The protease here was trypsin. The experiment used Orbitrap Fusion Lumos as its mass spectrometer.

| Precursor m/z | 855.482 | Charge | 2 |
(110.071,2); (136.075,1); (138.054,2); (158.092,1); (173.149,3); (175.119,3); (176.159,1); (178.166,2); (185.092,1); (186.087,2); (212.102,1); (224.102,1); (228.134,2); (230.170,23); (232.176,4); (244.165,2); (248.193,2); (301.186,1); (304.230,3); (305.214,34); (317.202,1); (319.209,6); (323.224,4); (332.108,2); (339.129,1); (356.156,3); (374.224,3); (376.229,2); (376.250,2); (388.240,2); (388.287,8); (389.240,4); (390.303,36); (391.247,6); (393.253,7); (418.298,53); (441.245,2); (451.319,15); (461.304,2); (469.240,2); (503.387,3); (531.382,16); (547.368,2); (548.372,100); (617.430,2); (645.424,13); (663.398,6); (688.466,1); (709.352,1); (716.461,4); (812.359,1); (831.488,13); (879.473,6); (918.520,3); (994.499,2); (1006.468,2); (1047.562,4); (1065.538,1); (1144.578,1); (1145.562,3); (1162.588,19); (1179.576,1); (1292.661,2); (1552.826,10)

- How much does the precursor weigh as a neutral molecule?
  With 1.00728 as the proton mass, (m/z − 1.00728) × 2 = 1708.949 Da.

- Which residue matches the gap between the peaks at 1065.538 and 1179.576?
  It works out to 114.038, which fits asparagine (N) (residue mass 114.043).

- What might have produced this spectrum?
  [TMTpro]-IINADSEDPK[TMTpro]
Posterior probability: 99%
Other contenders: none

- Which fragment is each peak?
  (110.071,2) none; (136.075,1) none; (138.054,2) none; (158.092,1) internal NA-28; (173.149,3) none; (175.119,3) none; (176.159,1) none; (178.166,2) none; (185.092,1) none; (186.087,2) internal NA; (212.102,1) none; (224.102,1) none; (228.134,2) internal IN; (230.170,23) none; (232.176,4) none; (244.165,2) none; (248.193,2) none; (301.186,1) none; (304.230,3) none; (305.214,34) tag ion; (317.202,1) none; (319.209,6) none; (323.224,4) none; (332.108,2) internal DSE; (339.129,1) none; (356.156,3) none; (374.224,3) none; (376.229,2) none; (376.250,2) none; (388.240,2) none; (388.287,8) none; (389.240,4) none; (390.303,36) a1; (391.247,6) none; (393.253,7) none; (418.298,53) b1; (441.245,2) none; (451.319,15) y1; (461.304,2) none; (469.240,2) none; (503.387,3) a2; (531.382,16) b2; (547.368,2) none; (548.372,100) y2; (617.430,2) a3; (645.424,13) b3; (663.398,6) y3; (688.466,1) a4; (709.352,1) none; (716.461,4) b4; (812.359,1) none; (831.488,13) b5; (879.473,6) y5; (918.520,3) b6; (994.499,2) y6; (1006.468,2) none; (1047.562,4) b7; (1065.538,1) y7; (1144.578,1) b8-18; (1145.562,3) b8-17; (1162.588,19) b8; (1179.576,1) y8; (1292.661,2) y9; (1552.826,10) none

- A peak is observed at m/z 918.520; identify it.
  Identity of m/z 918.520: b6 - the first 6 residues (IINADS), charge 1+.

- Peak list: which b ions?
  b1, b2, b3, b4, b5, b6, b7 and b8.

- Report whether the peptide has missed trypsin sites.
  None present.